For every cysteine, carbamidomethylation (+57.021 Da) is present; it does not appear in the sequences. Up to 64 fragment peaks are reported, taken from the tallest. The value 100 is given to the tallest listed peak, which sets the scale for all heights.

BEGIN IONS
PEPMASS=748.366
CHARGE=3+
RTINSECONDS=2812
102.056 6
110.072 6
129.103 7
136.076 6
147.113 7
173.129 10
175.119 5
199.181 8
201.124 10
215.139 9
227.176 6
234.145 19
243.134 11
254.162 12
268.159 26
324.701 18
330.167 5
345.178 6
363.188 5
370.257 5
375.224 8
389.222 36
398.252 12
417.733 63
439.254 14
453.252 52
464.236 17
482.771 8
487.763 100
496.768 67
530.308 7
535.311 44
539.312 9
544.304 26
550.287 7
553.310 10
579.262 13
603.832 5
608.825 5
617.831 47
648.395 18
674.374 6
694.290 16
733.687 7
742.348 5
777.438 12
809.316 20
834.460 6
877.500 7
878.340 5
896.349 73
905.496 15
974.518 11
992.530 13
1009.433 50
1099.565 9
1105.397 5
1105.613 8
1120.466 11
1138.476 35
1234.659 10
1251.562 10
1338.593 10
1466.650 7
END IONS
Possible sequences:
1. RQLHLEGASLELSDDDTESK: 0.99
Molecular formula: C92H151N27O38 | Calculated mass: 2242.0713 Da | From protein: Myosin-10 (MYH10, P35580) | Position in protein: 1944-1963 | Species: Homo sapiens | Residues the ladder does not order: R1-L3
Fragment ions:
147.113: y1
234.145: y2
363.188: y3
464.236: y4
579.262: y5
694.290: y6
809.316: y7
896.349: y8
1009.433: y9
1138.476: y10
1251.562: y11
1338.593: y12
1466.650: y14
398.252: b3
535.311: b4
268.159: b4(2+)
648.395: b5
324.701: b5(2+)
777.438: b6
389.222: b6(2+)
834.460: b7
417.733: b7(2+)
905.496: b8
453.252: b8(2+)
992.530: b9
496.768: b9(2+)
1105.613: b10
553.310: b10(2+)
1234.659: b11
617.831: b11(2+)
674.374: b12(2+)
129.103: y1-18
345.178: y3-18
878.340: y8-18
1120.466: y10-18
974.518: b9-18
487.763: b9-18(2+)
544.304: b10-18(2+)
608.825: b11-18(2+)
370.257: a3
877.500: a8
173.129: int. SL-28
201.124: int. SL
215.139: int. LE-28
243.134: int. LE
330.167: int. SLE
102.056: imm E
110.072: imm H

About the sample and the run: Biological source: Homo sapiens. Sample conditions: material: kidney tissue; method: LC-MS/MS, Q Exactive HF. Proteins were subjected to digestion with trypsin. Ion dissociation was performed by HCD.